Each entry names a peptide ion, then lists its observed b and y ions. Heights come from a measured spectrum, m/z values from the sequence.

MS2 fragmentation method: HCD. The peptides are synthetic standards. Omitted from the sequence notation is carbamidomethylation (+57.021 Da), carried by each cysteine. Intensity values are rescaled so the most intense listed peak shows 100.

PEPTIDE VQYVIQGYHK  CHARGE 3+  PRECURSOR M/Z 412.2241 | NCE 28
147.11	10	y1
228.13	53	b2
252.63	2	y4++
284.17	28	y2
316.66	3	y5++
373.20	31	y6++
391.20	48	b3
422.74	15	y7++
447.24	7	y3
490.27	23	b4
504.26	100	y4
568.30	7	y9++
603.35	3	b5
632.32	54	y5
745.40	99	y6
844.47	27	y7
1007.53	2	y8

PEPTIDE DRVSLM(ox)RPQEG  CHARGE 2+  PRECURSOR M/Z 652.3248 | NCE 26
272.14	5	b2
371.20	3	b3
430.19	9	y4
437.73	6	b7++
458.24	1	b4
550.29	2	b9++
586.29	4	y5
594.81	100	y10++
614.81	17	b10++
718.36	2	b6
733.33	2	y6
933.45	4	y8
1032.51	5	y9

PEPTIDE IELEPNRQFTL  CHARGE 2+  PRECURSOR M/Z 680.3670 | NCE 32
132.10	3	y1
233.15	10	y2
243.13	75	b2
356.22	16	b3
438.24	12	y7++
485.26	5	b4
490.76	2	b8++
664.38	2	y5
778.42	3	y6
852.46	2	b7
875.47	100	y7
980.52	6	b8
1004.52	20	y8
1117.60	37	y9
1127.58	7	b9
1228.63	3	b10
1246.64	9	y10

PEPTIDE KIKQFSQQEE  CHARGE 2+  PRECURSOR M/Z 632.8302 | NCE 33
148.06	100	y1
242.19	47	b2
277.10	16	y2
370.28	31	b3
405.16	25	y3
430.75	47	b7++
494.78	19	b8++
498.34	31	b4
559.30	37	b9++
645.41	56	b5
732.44	37	b6
860.50	100	b7
988.56	56	b8
1023.47	72	y8

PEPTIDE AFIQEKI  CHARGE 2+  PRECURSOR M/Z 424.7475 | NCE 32
132.10	52	y1
219.11	81	b2
260.20	79	y2
389.23	12	y6++
389.24	59	y3
460.26	12	b4
517.30	73	y4
589.30	8	b5
630.38	100	y5
777.45	41	y6